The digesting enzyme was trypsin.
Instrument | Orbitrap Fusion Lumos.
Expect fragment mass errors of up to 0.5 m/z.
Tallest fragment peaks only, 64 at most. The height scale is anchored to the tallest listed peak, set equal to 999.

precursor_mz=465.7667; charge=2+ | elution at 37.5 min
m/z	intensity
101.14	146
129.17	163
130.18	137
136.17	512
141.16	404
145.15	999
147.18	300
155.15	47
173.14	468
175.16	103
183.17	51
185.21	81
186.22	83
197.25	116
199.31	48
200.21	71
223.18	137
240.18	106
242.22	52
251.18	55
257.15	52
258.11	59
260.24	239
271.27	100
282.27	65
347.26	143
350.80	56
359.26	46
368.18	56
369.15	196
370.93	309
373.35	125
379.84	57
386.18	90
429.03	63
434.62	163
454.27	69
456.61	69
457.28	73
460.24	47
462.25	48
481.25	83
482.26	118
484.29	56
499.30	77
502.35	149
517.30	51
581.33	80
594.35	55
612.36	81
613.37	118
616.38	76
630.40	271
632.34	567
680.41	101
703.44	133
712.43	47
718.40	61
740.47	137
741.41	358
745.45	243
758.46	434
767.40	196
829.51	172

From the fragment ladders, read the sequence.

In neutral form, the 2+ precursor at m/z 465.7667 has a mass of 929.519 Da.

Stepping through the y ions from the C-terminus, beginning from water plus a proton (19.018):
y1 147.18: +128.16 = K/Q
y2 260.24: +113.06 = L/I
y3 373.35: +113.11 = L/I
y4 502.35: +129.00 = E
y5 630.40: +128.05 = K/Q
y6 758.46: +128.06 = K/Q
y7 829.51: +71.05 = A
Interval from the last y ion to the full peptide (MH+): 101.02 = T

The sequence assigned to this spectrum is TAQQEILK, and its computed mass is 929.518 Da. The masses do not tell L from I or K from Q, so that choice is not read from the ladders.

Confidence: confident
Labelled peaks: y1-18 at 129.17, a2 at 145.15, y1 at 147.18, b2-18 at 155.15, b2 at 173.14, y2-18 at 242.22, y2 at 260.24, y6-18^2 at 370.93, y3 at 373.35, y6^2 at 379.84, y4-18 at 484.29, y4 at 502.35, y5-18 at 612.36, y5-17 at 613.37, y5 at 630.40, y6-18 at 740.47, y6-17 at 741.41, y6 at 758.46, b7-17 at 767.40, y7 at 829.51